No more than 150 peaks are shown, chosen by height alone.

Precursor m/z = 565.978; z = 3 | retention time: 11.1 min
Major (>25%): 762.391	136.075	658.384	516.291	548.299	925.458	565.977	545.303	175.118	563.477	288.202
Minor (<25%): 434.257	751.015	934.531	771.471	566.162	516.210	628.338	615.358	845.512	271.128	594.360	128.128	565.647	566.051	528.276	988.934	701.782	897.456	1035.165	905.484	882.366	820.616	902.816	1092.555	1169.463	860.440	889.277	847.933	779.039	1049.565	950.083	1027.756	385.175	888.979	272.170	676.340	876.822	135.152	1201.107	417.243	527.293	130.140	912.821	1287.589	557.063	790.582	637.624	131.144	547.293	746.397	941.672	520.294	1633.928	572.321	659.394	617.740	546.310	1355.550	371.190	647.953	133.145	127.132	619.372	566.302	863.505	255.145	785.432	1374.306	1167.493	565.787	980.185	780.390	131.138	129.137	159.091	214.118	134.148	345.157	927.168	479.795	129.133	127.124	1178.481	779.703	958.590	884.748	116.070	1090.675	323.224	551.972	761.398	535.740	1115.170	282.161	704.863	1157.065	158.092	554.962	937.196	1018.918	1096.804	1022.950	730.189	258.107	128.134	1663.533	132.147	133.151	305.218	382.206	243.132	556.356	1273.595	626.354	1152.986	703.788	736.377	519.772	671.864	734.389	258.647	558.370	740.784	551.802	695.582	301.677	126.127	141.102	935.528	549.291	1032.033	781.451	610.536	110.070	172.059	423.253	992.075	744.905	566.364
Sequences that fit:
  [TMTpro]-ENVDYIIQELR (99%)
Modified residues: a TMTpro tag on the N-terminus | Molecular formula: C69[13C]7H123N17[15N]2O24 | Bonds covered: 10 of 10 | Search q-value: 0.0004 | Organism: Homo sapiens | Residues the ladder does not order: none
Annotated peaks: 175.118 -> y1 | 288.202 -> y2 | 417.243 -> y3 | 545.303 -> y4 | 658.384 -> y5 | 771.471 -> y6 | 934.531 -> y7 | 1049.565 -> y8 | 434.257 -> b1 | 548.299 -> b2 | 762.391 -> b4 | 925.458 -> b5 | 158.092 -> y1-17 | 527.293 -> y4-18 | 528.276 -> y4-17 | 619.372 -> a3 | 897.456 -> a5 | 565.977 -> precursor(3+) | 371.190 -> internal IQE | 136.075 -> Y immonium | 126.127 -> tag reporter | 127.124 -> tag reporter | 127.132 -> tag reporter | 128.128 -> tag reporter | 128.134 -> tag reporter | 129.133 -> tag reporter | 129.137 -> tag reporter | 130.140 -> tag reporter | 131.138 -> tag reporter | 131.144 -> tag reporter | 132.147 -> tag reporter | 133.145 -> tag reporter | 133.151 -> tag reporter | 134.148 -> tag reporter | 135.152 -> tag reporter | 546.310 -> y4 13C | 659.394 -> y5 13C | 935.528 -> y7 13C

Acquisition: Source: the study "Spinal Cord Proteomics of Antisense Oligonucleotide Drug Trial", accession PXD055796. The sample analysed here came from Homo sapiens. Conditions of this sample: run type: fraction series; material: spinal cord tissue; extract: high-pH reversed-phase peptide fraction; fraction: 57. The digesting enzyme was trypsin. Mass spectrometer: Orbitrap Astral. Fragmentation method: HCD.